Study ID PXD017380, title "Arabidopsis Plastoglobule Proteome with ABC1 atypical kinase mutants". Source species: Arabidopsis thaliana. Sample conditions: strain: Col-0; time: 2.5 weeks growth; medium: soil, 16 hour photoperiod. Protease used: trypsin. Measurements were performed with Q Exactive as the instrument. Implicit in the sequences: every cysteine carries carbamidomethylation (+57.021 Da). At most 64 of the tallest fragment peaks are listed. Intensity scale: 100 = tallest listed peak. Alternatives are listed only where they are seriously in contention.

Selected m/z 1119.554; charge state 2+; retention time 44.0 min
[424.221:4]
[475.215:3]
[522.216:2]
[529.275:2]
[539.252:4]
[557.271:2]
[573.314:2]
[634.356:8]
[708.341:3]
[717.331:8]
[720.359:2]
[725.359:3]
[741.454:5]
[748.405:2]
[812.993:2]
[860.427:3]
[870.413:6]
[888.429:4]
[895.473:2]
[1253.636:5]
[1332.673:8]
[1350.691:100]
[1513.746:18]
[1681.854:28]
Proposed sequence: unassigned